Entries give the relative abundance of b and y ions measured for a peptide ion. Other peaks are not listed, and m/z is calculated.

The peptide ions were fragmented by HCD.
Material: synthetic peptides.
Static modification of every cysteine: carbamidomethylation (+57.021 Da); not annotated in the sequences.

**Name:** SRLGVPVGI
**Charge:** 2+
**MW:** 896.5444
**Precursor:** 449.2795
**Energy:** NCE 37
mz	I(rel)	label
132.102	43.99	y1
189.123	49.00	y2
244.140	8.00	b2
288.192	3.00	y3
305.687	15.00	b6++
357.224	2.00	b3
385.245	7.00	y4
414.246	21.00	b4
513.314	100.00	b5
610.367	14.00	b6
709.436	21.00	b7
766.457	22.00	b8
//

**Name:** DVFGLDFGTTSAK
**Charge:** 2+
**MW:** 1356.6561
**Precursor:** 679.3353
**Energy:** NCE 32
mz	I(rel)	label
147.113	9.00	y1
215.103	60.01	b2
218.150	6.00	y2
305.182	14.00	y3
362.171	13.00	b3
406.230	16.00	y4
419.193	22.00	b4
470.243	3.00	y9++
507.277	10.00	y5
532.277	2.00	b5
564.299	48.00	y6
572.288	6.00	y11++
647.304	1.00	b6
711.367	64.01	y7
826.394	100.00	y8
939.478	30.00	y9
996.500	98.00	y10
1143.568	50.98	y11
//

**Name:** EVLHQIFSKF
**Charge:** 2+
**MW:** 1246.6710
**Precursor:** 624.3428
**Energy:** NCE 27
mz	I(rel)	label
166.086	87.01	y1
229.118	50.00	b2
294.181	54.98	y2
342.202	6.00	b3
381.213	43.99	y3
453.745	54.98	y7++
479.261	36.01	b4
510.287	81.98	y8++
528.282	39.99	y4
541.803	95.02	b9++
559.821	15.00	y9++
607.320	68.99	b5
641.366	27.00	y5
720.404	91.02	b6
769.424	37.01	y6
867.472	95.02	b7
906.483	79.00	y7
954.504	100.00	b8
1019.567	39.99	y8
1082.599	22.00	b9
//

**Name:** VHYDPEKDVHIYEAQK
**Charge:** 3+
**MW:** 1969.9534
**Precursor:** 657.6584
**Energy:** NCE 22
mz	I(rel)	label
237.135	54.54	b2
494.267	54.54	y8++
515.225	9.09	b4
610.788	9.09	b10++
638.314	18.18	y5
667.330	18.18	b11++
728.875	36.35	y12++
786.389	18.18	y13++
867.920	100.00	y14++
912.931	9.09	b15++
984.442	18.18	b8
//

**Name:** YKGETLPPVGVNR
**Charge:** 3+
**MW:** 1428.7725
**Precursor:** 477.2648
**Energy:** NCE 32
mz	I(rel)	label
175.119	6.00	y1
289.162	3.00	y2
292.166	5.00	b2
321.190	28.00	y6++
369.716	83.01	y7++
388.230	4.00	y3
395.211	4.00	b7++
445.252	43.99	y4
478.230	3.00	b4
544.320	27.00	y5
579.277	8.00	b5
641.373	100.00	y6
692.361	35.01	b6
738.426	23.00	y7
789.414	3.00	b7
//

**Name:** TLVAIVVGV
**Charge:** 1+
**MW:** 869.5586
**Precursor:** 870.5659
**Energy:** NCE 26
mz	I(rel)	label
215.139	7.00	b2
274.176	6.00	y3
314.207	17.00	b3
385.245	71.00	b4
498.329	93.99	b5
597.397	100.00	b6
696.465	23.00	b7
753.487	10.00	b8
//

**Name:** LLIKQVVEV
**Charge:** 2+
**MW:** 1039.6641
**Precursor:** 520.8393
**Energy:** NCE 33
mz	I(rel)	label
118.086	46.14	y1
227.175	56.93	b2
247.129	13.84	y2
340.259	7.69	b3
346.197	3.08	y3
348.244	3.08	b6++
468.354	9.23	b4
573.324	1.54	y5
596.413	38.45	b5
695.481	100.00	b6
701.419	13.84	y6
794.550	36.91	b7
814.503	20.00	y7
923.592	12.30	b8
927.587	3.08	y8
//

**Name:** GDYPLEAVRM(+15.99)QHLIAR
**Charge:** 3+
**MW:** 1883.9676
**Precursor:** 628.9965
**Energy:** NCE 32
mz	I(rel)	label
173.056	4.04	b2
175.119	7.07	y1
246.156	2.02	y2
336.119	6.06	b3
359.240	4.04	y3
433.172	4.04	b4
472.324	7.07	y4
520.793	3.03	y8++
570.327	5.05	y9++
605.846	17.18	y10++
609.383	4.04	y5
670.367	42.43	y11++
726.909	41.41	y12++
737.442	1.01	y6
775.435	100.00	y13++
856.967	6.06	y14++
//

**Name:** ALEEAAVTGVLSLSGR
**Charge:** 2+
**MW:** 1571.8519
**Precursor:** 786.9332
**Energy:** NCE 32
mz	I(rel)	label
175.119	3.00	y1
185.128	20.00	b2
232.140	5.00	y2
314.171	9.00	b3
319.172	8.00	y3
432.257	6.00	y4
443.214	10.00	b4
514.251	10.00	b5
519.289	17.00	y5
585.288	16.00	b6
632.373	18.99	y6
684.356	4.00	b7
731.441	9.00	y7
785.404	2.00	b8
788.462	52.98	y8
842.425	2.00	b9
889.510	100.00	y9
941.494	1.00	b10
988.579	50.00	y10
1059.616	49.00	y11
1130.653	26.00	y12
1259.695	13.00	y13
1388.738	5.00	y14
//

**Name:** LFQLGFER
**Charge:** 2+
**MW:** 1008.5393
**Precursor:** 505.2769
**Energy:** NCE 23
mz	I(rel)	label
175.119	3.00	y1
261.160	43.99	b2
304.162	4.00	y2
375.201	31.01	y6++
389.218	46.00	b3
448.735	18.99	y7++
451.230	7.00	y3
502.302	12.00	b4
508.251	68.02	y4
559.324	2.00	b5
621.336	64.01	y5
749.394	100.00	y6
896.462	15.00	y7
//

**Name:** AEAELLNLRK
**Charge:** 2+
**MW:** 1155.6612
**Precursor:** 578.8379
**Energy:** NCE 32
mz	I(rel)	label
147.113	3.00	y1
201.087	100.00	b2
272.124	30.00	b3
303.214	6.00	y2
322.216	2.00	y5++
378.758	11.00	y6++
401.167	18.99	b4
416.298	8.00	y3
443.279	9.00	y7++
478.798	37.99	y8++
514.251	6.00	b5
530.341	47.00	y4
543.319	12.00	y9++
643.425	75.98	y5
756.509	71.00	y6
885.552	46.00	y7
956.589	81.01	y8
1010.563	3.00	b9
1085.631	3.00	y9
//

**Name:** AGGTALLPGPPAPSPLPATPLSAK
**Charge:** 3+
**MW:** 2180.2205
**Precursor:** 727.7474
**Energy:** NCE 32
mz	I(rel)	label
129.066	3.00	b2
147.113	12.00	y1
186.087	2.00	b3
218.150	3.00	y2
287.135	6.00	b4
305.182	9.00	y3
358.172	14.00	b5
392.732	33.01	y8++
471.256	25.00	b6
497.800	5.00	y10++
515.319	34.01	y5
541.316	2.00	y11++
584.340	17.00	b7
589.843	5.00	y12++
616.366	10.00	y6
687.404	7.00	y7
722.414	50.98	y15++
738.414	8.00	b9
750.925	3.00	y16++
784.456	100.00	y8
799.451	30.00	y17++
835.467	2.00	b10
855.993	11.00	y18++
897.540	5.00	y9
994.593	21.00	y10
1003.557	7.00	b12
1081.625	6.00	y11
1100.610	3.00	b13
1178.678	26.00	y12
1187.642	6.00	b14
1249.715	2.00	y13
1346.768	4.00	y14
//

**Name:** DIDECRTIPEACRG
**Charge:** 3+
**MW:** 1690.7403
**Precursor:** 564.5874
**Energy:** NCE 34
mz	I(rel)	label
229.118	18.01	b2
232.140	1.00	y2
344.145	4.00	b3
345.155	37.99	y6++
392.171	2.00	y3
395.163	1.00	b6++
445.687	2.00	b7++
463.208	28.00	y4
530.272	2.00	y9++
592.251	22.00	y5
610.287	18.01	y10++
674.808	25.00	y11++
689.304	99.02	y6
732.322	100.00	y12++
789.320	4.00	b6
802.388	2.00	y7
890.367	18.99	b7
903.435	3.00	y8
1003.451	8.00	b8
//